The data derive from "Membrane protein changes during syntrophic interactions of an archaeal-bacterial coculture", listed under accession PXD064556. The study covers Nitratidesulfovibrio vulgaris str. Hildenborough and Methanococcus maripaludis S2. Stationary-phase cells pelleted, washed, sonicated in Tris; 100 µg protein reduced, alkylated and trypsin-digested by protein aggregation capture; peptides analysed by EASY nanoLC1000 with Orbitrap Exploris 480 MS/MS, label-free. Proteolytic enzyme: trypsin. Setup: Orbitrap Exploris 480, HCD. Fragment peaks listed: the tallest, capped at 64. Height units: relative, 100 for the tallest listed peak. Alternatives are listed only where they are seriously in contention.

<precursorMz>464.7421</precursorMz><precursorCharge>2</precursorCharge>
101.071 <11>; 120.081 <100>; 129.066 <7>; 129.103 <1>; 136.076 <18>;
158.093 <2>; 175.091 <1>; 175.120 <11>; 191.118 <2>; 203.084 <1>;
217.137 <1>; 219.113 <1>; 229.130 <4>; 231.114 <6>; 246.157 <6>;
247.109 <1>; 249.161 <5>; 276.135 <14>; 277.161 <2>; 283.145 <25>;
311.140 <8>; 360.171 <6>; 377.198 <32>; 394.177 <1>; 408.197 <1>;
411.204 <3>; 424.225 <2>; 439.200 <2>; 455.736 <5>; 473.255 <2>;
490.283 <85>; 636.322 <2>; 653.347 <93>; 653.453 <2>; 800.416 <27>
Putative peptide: GAFYIMAR
Est. probability: 0.99
Mods: none
Chemical formula: C43H65N11O10S
Calculated monoisotopic mass: 927.4637 Da
Mass error: +6.4 ppm
Intensity explained: 96%
Bonds covered: 6 of 7
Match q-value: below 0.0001
Order not fixed by the main ion series: G1-A2
Matched peaks:
ion	m/z
y1	175.120
y2	246.157
y3	377.198
y4	490.283
y5	653.347
y6	800.416
b2	129.066
b3	276.135
b4	439.200
y1-NH3	158.093
y2-NH3	229.130
y3-NH3	360.171
y4-NH3	473.255
y5-NH3	636.322
a2	101.071
a4	411.204
parent-H2O^2+	455.736
int. MA-CO	175.091
int. AF-CO	191.118
int. MA	203.084
int. AF	219.113
int. FY-CO	283.145
int. FY	311.140
int. YIM	408.197
int. FYI	424.225
imm(F)	120.081
imm(Y)	136.076